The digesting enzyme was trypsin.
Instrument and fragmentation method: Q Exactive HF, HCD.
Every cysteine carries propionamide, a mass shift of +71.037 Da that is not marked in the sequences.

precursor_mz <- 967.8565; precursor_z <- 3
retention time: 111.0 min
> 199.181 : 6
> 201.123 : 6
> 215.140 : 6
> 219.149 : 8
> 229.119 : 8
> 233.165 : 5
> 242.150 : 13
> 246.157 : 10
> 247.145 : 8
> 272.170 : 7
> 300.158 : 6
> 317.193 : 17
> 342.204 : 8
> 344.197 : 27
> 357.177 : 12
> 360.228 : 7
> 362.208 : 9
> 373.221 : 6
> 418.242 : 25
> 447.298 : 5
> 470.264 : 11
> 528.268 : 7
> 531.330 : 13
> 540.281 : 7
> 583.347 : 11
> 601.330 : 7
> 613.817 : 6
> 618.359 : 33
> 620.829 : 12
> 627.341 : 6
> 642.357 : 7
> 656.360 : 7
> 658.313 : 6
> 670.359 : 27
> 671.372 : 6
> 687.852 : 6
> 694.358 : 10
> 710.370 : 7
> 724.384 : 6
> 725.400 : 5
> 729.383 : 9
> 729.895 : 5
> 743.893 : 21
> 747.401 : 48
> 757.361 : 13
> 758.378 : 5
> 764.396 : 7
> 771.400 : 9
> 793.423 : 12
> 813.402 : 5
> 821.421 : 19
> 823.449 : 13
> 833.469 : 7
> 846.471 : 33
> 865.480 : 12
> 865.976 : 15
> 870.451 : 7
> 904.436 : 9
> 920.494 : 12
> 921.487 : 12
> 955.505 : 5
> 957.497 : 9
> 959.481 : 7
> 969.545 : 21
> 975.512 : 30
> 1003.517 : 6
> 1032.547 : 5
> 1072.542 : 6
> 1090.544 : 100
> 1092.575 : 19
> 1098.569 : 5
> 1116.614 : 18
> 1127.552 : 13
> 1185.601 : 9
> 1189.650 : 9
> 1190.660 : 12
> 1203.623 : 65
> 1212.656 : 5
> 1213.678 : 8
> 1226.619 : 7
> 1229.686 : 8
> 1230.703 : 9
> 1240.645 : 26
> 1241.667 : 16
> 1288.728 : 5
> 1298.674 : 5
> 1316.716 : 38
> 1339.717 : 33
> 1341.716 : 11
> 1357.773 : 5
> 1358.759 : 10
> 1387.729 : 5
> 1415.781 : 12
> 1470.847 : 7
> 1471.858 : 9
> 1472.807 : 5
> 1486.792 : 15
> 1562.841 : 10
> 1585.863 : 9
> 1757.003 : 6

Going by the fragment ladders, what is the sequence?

The neutral mass is 2900.548 Da for the 3+ precursor at m/z 967.8565.

Reading from the C-terminal end, the y series starts at water plus a proton (19.018):
y2 246.157: +227.139 = a gap (could be A + R, or L/I + N, or Q + V, in either order)
y3 317.193: +71.036 = A
y4 418.242: +101.049 = T
y5 531.330: +113.088 = L/I
y6 618.359: +87.029 = S
y7 747.401: +129.042 = E
y8 846.471: +99.070 = V
y9 975.512: +129.041 = E
y10 1090.544: +115.032 = D
y11 1203.623: +113.079 = L/I
y12 1316.716: +113.093 = L/I
y13 1415.781: +99.065 = V
y14 1562.841: +147.060 = F
From the final y ion to the full peptide (MH+): 1338.71 = an unassigned stretch

The b series is read from the N-terminus and starts from a proton (1.007):
b2 242.150: +241.143 = a gap (could be L/I + Q, in either order)
b3 357.177: +115.027 = D
b4 470.264: +113.087 = L/I
b5 583.347: +113.083 = L/I
b7 813.402: +230.055 = a gap consistent with D + D
b? 1127.552: +314.150 = a gap (could be Q + W, in either order)
b? 1240.645: +113.093 = L/I
b? 1339.717: +99.072 = V
b? 1486.792: +147.075 = F
b? 1585.863: +99.071 = V

Sequence with mass gaps: [241.143]DLL[230.055][314.150]LVFVLLDEVESLTA[227.139]. Leu and Ile weigh the same, so both are written L.

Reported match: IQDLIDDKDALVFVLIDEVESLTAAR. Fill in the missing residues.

- IQ: calculated 241.143, observed 241.143
- DD: calculated 230.054, observed 230.055
- KDA: calculated 314.159, observed 314.150
- AR: calculated 227.138, observed 227.139
Peptide mass: 2900.538 Da (calculated).

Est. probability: 99%
Assignments:
- y2, 246.157
- y3, 317.193
- y4, 418.242
- y5, 531.330
- y6, 618.359
- y7, 747.401
- y8, 846.471
- y9, 975.512
- y10, 1090.544
- y11, 1203.623
- y12, 1316.716
- y13, 1415.781
- y14, 1562.841
- b2, 242.150
- b3, 357.177
- b4, 470.264
- b5, 583.347
- b7, 813.402
- b10, 1127.552
- b11, 1240.645
- b11++, 620.829
- b12, 1339.717
- b12++, 670.359
- b13, 1486.792
- b13++, 743.893
- b14, 1585.863
- b14++, 793.423
- y6-NH3, 601.330
- y7-H2O, 729.383
- y9-H2O, 957.497
- y10-H2O, 1072.542
- y11-H2O, 1185.601
- y16-H2O, 1757.003
- b17-NH3++, 955.505
- a11, 1212.656
- internal-SL, 201.123
- internal-LT, 215.140
- internal-VF-CO, 219.149
- internal-DL, 229.119
- internal-VF, 247.145
- internal-DAL, 300.158
- internal-DLI, 342.204
- internal-LVF, 360.228